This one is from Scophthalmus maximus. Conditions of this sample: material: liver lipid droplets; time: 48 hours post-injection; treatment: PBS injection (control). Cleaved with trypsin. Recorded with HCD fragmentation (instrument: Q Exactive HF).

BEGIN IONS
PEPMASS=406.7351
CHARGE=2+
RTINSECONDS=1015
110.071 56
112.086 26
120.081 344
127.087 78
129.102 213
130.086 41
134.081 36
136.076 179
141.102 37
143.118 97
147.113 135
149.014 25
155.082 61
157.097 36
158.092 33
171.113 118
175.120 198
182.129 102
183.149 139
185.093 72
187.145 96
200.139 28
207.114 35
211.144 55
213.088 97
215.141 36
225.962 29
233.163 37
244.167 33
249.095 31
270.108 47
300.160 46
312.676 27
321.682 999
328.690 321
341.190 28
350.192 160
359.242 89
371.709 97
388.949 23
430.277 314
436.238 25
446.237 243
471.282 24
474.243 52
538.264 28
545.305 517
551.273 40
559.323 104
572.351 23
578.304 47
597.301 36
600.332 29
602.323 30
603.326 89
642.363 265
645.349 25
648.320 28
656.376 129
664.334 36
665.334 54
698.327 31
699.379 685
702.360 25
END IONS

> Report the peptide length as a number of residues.
Length: 8 residues.

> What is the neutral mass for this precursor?
811.456 Da, calculated as (m/z − 1.00728) × 2.

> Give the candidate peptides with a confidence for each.
- LGPDAALR (prob. 98%)

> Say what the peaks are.
y1 at 175.120; y3 at 359.242; y4 at 430.277; y5 at 545.305; y6 at 642.363; y6^2 at 321.682; y7 at 699.379; y7^2 at 350.192; b2 at 171.113; y1-NH3 at 158.092; y6-H2O^2 at 312.676; y7-H2O^2 at 341.190; a2 at 143.118; int(GP-CO) at 127.087; int(GP) at 155.082; int(PD-CO) at 185.093; int(PD) at 213.088; int(GPD) at 270.108; Imm-R-NH3 at 112.086

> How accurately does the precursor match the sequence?
The m/z should be 406.7349 in theory, so the error is +0.5 ppm.

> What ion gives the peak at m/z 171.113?
m/z 171.113 corresponds to b2, i.e. the first 2 residues (LG), charge 1+.

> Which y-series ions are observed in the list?
y1, y3, y4, y5, y6 and y7.

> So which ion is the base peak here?
The m/z 321.682 peak is y6^2, meaning the last 6 residues (PDAALR), charge 2+.